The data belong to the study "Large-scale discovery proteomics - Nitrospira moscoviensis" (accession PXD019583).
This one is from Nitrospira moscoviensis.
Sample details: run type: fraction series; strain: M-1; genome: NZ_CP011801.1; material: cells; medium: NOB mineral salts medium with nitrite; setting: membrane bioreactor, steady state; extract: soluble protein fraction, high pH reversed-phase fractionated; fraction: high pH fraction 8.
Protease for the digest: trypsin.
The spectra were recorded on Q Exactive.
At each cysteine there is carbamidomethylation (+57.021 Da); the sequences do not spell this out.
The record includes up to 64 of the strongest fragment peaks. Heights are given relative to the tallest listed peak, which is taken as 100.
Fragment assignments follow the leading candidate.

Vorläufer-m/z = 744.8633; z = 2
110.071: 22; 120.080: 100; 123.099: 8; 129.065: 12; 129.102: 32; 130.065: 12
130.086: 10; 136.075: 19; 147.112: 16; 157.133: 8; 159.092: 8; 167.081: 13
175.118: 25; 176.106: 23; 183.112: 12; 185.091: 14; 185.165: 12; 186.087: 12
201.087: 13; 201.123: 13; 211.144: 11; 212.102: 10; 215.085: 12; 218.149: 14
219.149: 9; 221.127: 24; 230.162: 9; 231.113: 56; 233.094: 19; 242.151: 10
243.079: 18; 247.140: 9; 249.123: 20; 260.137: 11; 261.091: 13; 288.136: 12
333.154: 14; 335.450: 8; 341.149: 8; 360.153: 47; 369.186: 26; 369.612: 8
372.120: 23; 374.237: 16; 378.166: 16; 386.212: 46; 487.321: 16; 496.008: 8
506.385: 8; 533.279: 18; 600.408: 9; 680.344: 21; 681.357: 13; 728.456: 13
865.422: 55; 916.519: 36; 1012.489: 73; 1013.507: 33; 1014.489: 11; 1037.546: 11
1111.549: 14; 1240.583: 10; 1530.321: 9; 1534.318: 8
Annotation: 175.118 [y1], 386.212 [y4], 533.279 [y5], 680.344 [y6], 865.422 [y8], 1012.489 [y9], 1111.549 [y10], 249.123 [b2], 378.166 [b3], 369.186 [y4-17], 231.113 [b2-18], 360.153 [b3-18], 1240.583 [b11-17], 221.127 [a2], 186.087 [internal GQ], 212.102 [internal PGG], 219.149 [internal VF-28], 247.140 [internal VF], 333.154 [internal FGQ], 120.080 [immonium F]
Proposed sequence: FTEVFGQFFPGGR [99%]
Elemental formula: C72H97N17O18 | Mass error: -5.2 ppm | Cleavages seen: 8 of 12 | Neutral mass: 1487.712 Da | Order not shown by the fragments: F1-T2, G6-Q7, P10-G12